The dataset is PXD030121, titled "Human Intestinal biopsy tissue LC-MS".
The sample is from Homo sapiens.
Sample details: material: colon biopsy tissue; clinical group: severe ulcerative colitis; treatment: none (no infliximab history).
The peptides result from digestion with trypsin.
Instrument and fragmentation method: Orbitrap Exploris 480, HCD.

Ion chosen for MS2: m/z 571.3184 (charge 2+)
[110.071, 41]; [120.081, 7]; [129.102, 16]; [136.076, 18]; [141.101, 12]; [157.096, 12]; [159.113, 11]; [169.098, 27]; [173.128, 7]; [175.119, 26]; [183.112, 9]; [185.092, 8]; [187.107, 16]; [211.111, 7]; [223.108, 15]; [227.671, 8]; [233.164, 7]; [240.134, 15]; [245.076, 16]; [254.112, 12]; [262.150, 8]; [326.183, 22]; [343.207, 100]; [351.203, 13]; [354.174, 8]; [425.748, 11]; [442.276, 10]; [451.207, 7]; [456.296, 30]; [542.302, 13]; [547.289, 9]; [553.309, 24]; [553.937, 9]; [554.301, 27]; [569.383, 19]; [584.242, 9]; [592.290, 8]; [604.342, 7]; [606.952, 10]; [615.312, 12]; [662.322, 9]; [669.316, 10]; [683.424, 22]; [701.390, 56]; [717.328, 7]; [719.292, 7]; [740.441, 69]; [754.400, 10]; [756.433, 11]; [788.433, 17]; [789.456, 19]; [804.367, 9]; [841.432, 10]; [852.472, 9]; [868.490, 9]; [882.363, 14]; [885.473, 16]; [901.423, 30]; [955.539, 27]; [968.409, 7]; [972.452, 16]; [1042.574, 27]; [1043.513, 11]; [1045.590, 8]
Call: VSSQGNLIPAR (0.99)
Elemental formula: C48H84N16O16; Measured neutral mass: 1140.622 Da; Residues the ladder does not order: P9-A10
Peak annotations: y3 at 343.207, y7 at 740.441, y4 at 456.296, y9 at 955.539, b2-18 at 169.098, y10 at 1042.574, y1 at 175.119, y3-17 at 326.183, y6 at 683.424, y5 at 569.383, b2 at 187.107, a2 at 159.113, b7-17 at 669.316, y8 at 868.490